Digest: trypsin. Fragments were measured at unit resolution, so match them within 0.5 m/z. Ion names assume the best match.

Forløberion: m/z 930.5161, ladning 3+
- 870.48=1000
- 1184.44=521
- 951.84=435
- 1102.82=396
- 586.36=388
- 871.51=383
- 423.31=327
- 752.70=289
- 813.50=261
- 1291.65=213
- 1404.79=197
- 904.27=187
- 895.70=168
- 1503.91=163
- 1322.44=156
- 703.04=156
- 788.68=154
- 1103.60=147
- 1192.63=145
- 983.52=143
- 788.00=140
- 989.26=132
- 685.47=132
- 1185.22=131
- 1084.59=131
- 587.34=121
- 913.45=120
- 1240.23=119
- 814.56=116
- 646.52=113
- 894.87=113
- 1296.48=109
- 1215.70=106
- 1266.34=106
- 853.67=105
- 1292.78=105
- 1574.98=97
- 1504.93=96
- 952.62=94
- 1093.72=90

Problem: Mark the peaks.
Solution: 423.31 is y3, 586.36 is y4, 685.47 is y5, 813.50 is y6, 870.48 is y7, 983.52 is y8, 1084.59 is y9, 1215.70 is y10, 1296.48 is y22++, 1192.63 is b10, 1291.65 is b11, 646.52 is b11++, 1404.79 is b12, 703.04 is b12++, 1503.91 is b13, 752.70 is b13++, 1574.98 is b14, 788.00 is b14++, 853.67 is b15++, 904.27 is b16++, 989.26 is b18++, 1102.82 is b20++, 1184.44 is b21++, 1322.44 is b23++, 951.84 is b17-H2O++, 1093.72 is b20-H2O++, 587.34 is y4 M+1, 814.56 is y6 M+1, 871.51 is y7 M+1, 1292.78 is b11 M+1, 1504.93 is b13 M+1

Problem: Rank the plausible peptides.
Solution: VVLWSFFEALVLVAMTLGQVYYLK (prob. 99%)

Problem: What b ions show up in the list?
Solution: b10, b11, b12, b13, b14, b15, b16, b18, b20, b21 and b23.